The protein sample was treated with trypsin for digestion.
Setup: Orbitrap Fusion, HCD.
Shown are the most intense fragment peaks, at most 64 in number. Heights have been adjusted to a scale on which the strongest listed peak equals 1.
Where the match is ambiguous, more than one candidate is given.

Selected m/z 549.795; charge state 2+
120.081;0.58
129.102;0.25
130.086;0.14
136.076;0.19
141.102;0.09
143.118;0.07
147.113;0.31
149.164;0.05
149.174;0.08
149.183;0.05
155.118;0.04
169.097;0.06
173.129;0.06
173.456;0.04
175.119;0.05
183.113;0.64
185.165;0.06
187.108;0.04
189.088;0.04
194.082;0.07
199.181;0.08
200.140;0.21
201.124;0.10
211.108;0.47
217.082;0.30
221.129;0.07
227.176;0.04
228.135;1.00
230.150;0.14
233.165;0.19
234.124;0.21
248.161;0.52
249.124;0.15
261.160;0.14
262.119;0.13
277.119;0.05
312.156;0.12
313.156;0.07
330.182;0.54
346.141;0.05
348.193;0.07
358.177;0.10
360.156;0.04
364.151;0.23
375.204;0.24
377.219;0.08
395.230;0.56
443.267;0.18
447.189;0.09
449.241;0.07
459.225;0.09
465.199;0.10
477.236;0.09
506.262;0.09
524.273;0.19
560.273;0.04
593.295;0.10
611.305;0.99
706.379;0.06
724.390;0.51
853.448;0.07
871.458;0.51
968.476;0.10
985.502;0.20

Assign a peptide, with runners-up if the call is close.
LNFLSEFTK
Conf.: 0.99

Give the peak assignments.
y1 at 147.113; y2 at 248.161; y3 at 395.230; y4 at 524.273; y5 at 611.305; y6 at 724.390; y7 at 871.458; y8 at 985.502; b2 at 228.135; b3 at 375.204; y1-H2O at 129.102; y1-NH3 at 130.086; y2-H2O at 230.150; y3-H2O at 377.219; y4-H2O at 506.262; y5-H2O at 593.295; y6-H2O at 706.379; y7-H2O at 853.448; y8-NH3 at 968.476; b2-NH3 at 211.108; b3-NH3 at 358.177; a2 at 200.140; int LS-CO at 173.129; int LS-H2O at 183.113; int SE-CO at 189.088; int LS at 201.124; int SE at 217.082; int FT-CO at 221.129; int FL-CO at 233.165; int NF-CO at 234.124; int FT at 249.124; int FL at 261.160; int NF at 262.119; int EF at 277.119; int FLS-H2O at 330.182; int SEF-H2O at 346.141; int FLS at 348.193; int SEF at 364.151; int SEFT at 465.199; int FLSE at 477.236; imm. F at 120.081

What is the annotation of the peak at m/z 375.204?
You are looking at b3 at m/z 375.204, which corresponds to the first 3 residues (LNF), charge 1+.

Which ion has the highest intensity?
The signal at m/z 228.135 is annotated b2: the first 2 residues (LN), charge 1+.

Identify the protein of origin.
Replicative DNA helicase (dnaB, D5RCV0), residues 429 to 437.